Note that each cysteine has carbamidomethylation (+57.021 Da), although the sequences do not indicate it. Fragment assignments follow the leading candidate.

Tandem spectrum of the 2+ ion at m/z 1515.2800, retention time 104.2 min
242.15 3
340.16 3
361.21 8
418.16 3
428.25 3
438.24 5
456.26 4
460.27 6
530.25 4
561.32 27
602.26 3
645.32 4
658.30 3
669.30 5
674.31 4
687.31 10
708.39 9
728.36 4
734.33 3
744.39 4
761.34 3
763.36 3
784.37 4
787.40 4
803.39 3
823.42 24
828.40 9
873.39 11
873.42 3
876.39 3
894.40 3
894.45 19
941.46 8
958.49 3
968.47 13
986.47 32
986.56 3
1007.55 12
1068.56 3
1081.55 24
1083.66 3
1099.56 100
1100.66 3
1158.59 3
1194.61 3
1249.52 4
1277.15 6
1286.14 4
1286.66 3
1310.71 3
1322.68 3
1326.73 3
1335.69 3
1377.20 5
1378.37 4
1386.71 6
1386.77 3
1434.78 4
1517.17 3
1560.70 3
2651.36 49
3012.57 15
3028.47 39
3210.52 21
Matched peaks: 361.21: y3, 460.27: y4, 561.32: y5, 708.39: y6, 823.42: y7, 894.45: y8, 687.31: b7, 873.39: b8, 986.47: b9, 1099.56: b10, 242.15: y2-H2O, 438.24: b5-H2O, 669.30: b7-H2O, 1081.55: b10-H2O, 2651.36: b25-H2O
Candidate: SAPTVACWLLPLQSALQGELADFTVTQL (90%)
Modifications: only the fixed ones; Elemental formula: C137H217N33O42S; Calculated mass: 3028.5580 Da; Precursor mass error: -4.1 ppm; Bond coverage: 10 of 27; Neutral mass: 3028.545 Da; Order taken from the database: S1-C7, P11-L20, T26-L28

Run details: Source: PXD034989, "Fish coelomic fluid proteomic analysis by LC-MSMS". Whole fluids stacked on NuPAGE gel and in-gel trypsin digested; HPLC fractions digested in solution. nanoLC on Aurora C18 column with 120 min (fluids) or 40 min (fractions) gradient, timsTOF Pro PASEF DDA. Peptides were generated by digestion with trypsin. Acquisition was done on timsTOF Pro.